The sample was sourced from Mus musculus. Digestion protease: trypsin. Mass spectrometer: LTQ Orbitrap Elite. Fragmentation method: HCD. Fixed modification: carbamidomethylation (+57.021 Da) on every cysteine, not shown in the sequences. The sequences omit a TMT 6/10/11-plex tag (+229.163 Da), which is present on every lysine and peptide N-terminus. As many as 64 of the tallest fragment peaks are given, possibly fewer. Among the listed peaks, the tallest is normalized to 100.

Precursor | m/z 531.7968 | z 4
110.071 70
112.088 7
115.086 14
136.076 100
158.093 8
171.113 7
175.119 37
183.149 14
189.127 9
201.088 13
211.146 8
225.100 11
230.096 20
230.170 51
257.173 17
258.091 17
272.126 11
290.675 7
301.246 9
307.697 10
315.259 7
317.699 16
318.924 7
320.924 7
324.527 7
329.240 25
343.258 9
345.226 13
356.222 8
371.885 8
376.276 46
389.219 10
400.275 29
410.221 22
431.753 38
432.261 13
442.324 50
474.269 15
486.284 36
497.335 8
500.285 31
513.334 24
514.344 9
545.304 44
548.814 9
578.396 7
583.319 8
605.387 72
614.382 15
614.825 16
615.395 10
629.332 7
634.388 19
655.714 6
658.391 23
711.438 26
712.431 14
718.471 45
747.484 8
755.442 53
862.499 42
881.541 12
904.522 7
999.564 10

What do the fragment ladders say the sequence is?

Precursor m/z 531.7968, charge 4+, neutral mass 2123.158 Da.

y ladder, starting at 19.018 for water plus a proton, read from the C-terminus:
y1 175.119: +156.101 = R
y3 345.226: +170.107 = possibly A + V, or G + L/I (order not shown)
y4 474.269: +129.043 = E
y5 545.304: +71.035 = A
y6 658.391: +113.087 = L/I
y7 755.442: +97.051 = P
Going from the last y ion to the whole peptide (MH+): 1368.72 = a gap that this step does not resolve

b series, N-terminal residue first, counted from a proton (1.007):
b1 343.258: +342.251 = L/I with the terminal +229.16
b2 400.275: +57.017 = G
b3 497.335: +97.060 = P
b4 634.388: +137.053 = H
b5 747.484: +113.096 = L/I
b6 862.499: +115.015 = D
b7 999.564: +137.065 = H

The complement of y 755.442 lies 370.17 from b 999.564: a gap that this step does not resolve

Putting the steps together: LGPHLDH[370.17 Da]PLAE[170.107 Da]R. This is not a full sequence. L = Leu or Ile.

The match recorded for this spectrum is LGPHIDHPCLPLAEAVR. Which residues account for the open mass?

The gap of 370.17 is PC(+57.02)L, calculated 370.167.
The gap of 170.107 is AV, calculated 170.106.
Its calculated mass is 2123.151 Da, and the precursor gives 2123.158.

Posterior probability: 0.99
Assignments: 175.12 [y1]; 345.23 [y3]; 474.27 [y4]; 545.30 [y5]; 658.39 [y6]; 755.44 [y7]; 343.26 [b1]; 400.28 [b2]; 497.34 [b3]; 634.39 [b4]; 317.70 [b4²⁺]; 747.48 [b5]; 862.50 [b6]; 431.75 [b6²⁺]; 999.56 [b7]; 500.29 [b7²⁺]; 548.81 [b8²⁺]; 158.09 [y1-NH3]; 315.26 [a1]; 272.13 [int. AEA]; 110.07 [imm(H)]; 112.09 [imm(R-NH3)]; 230.17 [intact tag]